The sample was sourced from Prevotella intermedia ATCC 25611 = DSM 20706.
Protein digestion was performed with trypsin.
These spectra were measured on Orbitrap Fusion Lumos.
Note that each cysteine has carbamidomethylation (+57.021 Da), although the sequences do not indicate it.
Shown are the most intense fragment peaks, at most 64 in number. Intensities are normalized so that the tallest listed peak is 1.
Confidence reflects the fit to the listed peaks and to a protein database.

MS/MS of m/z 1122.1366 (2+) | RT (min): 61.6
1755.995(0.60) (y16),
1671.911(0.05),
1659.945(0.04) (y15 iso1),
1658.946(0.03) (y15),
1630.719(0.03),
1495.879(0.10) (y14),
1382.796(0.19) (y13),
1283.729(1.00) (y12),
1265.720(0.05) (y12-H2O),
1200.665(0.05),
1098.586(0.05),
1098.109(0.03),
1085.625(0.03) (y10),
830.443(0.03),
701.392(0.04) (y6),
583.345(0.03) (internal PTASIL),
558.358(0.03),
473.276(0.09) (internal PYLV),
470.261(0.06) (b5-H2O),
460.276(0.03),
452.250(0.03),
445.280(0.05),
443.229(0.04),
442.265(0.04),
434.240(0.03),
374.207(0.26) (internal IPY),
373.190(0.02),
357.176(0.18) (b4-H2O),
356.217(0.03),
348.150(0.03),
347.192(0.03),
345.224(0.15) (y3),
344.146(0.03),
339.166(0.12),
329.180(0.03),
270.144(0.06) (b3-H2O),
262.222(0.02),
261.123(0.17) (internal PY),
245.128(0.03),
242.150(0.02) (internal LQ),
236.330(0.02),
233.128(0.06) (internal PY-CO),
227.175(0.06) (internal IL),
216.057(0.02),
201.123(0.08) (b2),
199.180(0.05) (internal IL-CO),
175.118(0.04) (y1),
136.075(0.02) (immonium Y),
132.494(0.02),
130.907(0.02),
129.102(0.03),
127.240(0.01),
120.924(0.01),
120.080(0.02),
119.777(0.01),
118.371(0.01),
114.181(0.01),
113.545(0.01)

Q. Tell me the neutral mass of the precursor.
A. 2242.259 Da, obtained as 2 × (m/z − 1.00728).

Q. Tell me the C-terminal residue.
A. The residue is arginine (R).

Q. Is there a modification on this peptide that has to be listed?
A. No, nothing to report.

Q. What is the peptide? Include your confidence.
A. LSSSIPYLVPTASILLQDIGR (confidence 99%)

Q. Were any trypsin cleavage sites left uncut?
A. The peptide contains none.

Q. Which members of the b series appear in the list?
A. b2.

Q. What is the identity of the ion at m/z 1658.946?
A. The signal at m/z 1658.946 is annotated y15: the last 15 residues (YLVPTASILLQDIGR), charge 1+.